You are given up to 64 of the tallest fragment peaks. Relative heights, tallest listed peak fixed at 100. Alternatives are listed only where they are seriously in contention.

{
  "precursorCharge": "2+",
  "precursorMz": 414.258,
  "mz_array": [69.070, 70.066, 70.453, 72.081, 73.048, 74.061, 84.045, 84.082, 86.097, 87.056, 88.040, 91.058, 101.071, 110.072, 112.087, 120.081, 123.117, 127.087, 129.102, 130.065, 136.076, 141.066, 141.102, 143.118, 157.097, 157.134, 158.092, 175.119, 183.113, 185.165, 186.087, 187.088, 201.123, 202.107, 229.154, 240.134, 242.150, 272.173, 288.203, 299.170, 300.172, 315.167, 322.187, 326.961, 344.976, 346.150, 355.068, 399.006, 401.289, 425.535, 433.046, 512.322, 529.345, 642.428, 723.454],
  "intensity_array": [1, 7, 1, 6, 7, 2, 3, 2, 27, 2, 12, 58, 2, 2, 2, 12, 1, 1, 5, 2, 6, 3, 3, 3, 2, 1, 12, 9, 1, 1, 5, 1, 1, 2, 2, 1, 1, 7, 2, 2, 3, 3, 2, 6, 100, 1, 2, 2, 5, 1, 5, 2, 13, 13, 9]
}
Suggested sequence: NAIQILR [50%]; or NALQLLR [50%]
Observed mass: 826.501 Da
Fragment annotation under the best match: 175.119: y1 | 288.203: y2 | 401.289: y3 | 529.345: y4 | 642.428: y5 | 186.087: b2 | 299.170: b3 | 512.322: y4-NH3 | 87.056: a1 | 158.092: a2 | 84.045: Q-NH3 immonium | 86.097: L/I immonium | 101.071: Q immonium | 112.087: R-NH3 immonium

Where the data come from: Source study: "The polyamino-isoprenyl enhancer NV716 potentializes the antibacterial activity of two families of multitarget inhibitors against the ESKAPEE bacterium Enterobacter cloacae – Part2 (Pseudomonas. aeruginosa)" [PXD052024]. organism=Pseudomonas aeruginosa BWHPSA046. Digestion enzyme: trypsin. The mass spectrometer was Q Exactive Plus. Where isotope peaks gave a fragment's charge, it was converted to its singly charged m/z.